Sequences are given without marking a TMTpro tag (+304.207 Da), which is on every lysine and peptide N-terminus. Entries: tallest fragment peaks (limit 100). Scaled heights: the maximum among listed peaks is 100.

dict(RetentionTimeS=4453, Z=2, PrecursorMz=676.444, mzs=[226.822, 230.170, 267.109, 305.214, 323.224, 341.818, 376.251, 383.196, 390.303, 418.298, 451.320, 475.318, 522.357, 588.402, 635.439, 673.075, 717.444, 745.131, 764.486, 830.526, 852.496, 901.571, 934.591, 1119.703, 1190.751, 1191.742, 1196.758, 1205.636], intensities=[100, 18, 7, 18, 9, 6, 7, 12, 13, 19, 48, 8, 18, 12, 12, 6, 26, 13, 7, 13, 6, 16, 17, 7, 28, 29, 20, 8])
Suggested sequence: LGLELAK
Match confidence: near certain
Mods: only the fixed ones
Monoisotopic mass: 1350.8732 Da
Intensity explained: 45%
Cleavages seen: 6 of 6
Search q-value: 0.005
From protein: Adventurous gliding motility protein U (agmU, Q6MMZ1)
Residues: 1027-1033
Fragment ions: y1 = 451.320 | b4 = 717.444 | b1 = 418.298 | cleaved tag = 305.214 | y2 = 522.357 | y6 = 934.591 | b6 = 901.571 | a1 = 390.303 | b5 = 830.526 | b3 = 588.402 | y3 = 635.439 | b2 = 475.318 | y4 = 764.486

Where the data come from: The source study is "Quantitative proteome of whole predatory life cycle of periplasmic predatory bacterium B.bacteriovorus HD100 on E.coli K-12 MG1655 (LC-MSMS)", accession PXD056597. Species sampled: Bdellovibrio bacteriovorus HD100. Sample conditions: strain: HD100 and K-12 MG1655; material: cell pellet; genotype: wild type; medium: Ca/HEPES buffer. The digesting enzyme was trypsin. Measured on Orbitrap Fusion Lumos.